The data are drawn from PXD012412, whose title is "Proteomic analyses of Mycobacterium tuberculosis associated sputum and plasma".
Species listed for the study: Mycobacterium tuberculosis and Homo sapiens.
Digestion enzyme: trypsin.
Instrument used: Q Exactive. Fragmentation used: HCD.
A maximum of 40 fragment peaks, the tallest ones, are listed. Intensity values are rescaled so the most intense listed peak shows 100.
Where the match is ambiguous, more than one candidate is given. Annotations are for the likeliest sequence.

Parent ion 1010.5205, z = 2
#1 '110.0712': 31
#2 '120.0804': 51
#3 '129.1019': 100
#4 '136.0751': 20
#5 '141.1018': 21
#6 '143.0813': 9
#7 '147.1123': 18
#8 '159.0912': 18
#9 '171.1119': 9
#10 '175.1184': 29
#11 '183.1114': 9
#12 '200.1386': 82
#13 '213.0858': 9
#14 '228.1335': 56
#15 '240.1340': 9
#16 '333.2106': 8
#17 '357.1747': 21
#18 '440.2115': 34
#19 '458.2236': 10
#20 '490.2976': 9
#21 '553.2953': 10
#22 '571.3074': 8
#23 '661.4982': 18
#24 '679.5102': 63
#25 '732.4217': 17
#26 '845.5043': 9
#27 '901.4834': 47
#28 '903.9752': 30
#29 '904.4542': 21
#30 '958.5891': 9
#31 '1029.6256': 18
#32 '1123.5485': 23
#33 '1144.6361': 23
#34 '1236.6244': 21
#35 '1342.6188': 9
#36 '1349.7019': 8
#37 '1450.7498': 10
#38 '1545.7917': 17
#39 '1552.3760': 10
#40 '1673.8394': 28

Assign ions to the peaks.
175.1184: y1 +R, 490.2976: y4 +LTT, 732.4217: y6 +EI, 845.5043: y7 +I, 958.5891: y8 +L, 1029.6256: y9 +A, 1545.7917: y14, 901.4834: y17^2+ +KGA

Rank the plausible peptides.
  SMKGAGTNEDALIEILTTR (99%)

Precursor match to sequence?
Calculation gives m/z 1010.5226, hence an error of -2.1 ppm.